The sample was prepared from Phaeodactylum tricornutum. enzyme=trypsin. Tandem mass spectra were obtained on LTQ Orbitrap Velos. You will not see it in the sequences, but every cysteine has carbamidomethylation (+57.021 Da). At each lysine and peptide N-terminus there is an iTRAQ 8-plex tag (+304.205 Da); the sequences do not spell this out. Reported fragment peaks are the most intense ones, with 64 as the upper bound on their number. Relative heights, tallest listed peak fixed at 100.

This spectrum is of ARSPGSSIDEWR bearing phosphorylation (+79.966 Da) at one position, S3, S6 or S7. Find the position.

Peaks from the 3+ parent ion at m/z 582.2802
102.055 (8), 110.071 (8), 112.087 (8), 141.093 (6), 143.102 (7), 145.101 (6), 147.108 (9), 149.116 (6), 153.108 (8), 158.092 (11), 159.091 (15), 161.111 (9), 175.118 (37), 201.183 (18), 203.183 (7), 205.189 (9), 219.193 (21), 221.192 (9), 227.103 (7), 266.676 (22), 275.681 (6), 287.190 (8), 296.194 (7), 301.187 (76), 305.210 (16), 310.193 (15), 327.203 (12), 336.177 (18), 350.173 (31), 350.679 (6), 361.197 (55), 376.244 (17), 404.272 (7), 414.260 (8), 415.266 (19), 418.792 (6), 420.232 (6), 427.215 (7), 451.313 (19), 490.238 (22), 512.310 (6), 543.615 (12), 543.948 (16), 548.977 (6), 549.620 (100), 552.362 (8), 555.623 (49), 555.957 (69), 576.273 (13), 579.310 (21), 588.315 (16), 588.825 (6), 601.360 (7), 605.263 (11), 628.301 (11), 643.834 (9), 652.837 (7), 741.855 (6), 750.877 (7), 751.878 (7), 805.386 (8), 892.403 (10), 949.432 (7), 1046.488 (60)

Assigned site S3: ARS(+79.97)PGSSIDEWR. The evidence from b3^2 at 350.173, y7 at 892.403 and y9 at 1046.488 fits S3 and not S6. When tested against b3^2 at 350.173, y7 at 892.403 and y9 at 1046.488, the placement at S3 holds and the placement at S7 does not.

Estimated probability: 0.99
Ions assigned:
precursor-H3PO4^3	549.620
b3-H3PO4^2	301.187
y9	1046.488
y2	361.197
y1	175.118
b3^2	350.173
b2^2	266.676
y3	490.238
b9-H3PO4^2	579.310
b1	376.244
cleaved tag	305.210
Imm-W	159.091
precursor-H2O^3	576.273
b9^2	628.301
y1-NH3	158.092
y4	605.263
y7	892.403
b10-H3PO4^2	643.834
Imm-R-NH3	112.087
y6	805.386
Imm-E	102.055
y8	949.432
b3-H3PO4	601.360
b5^2	427.215
y5-H2O^2	350.679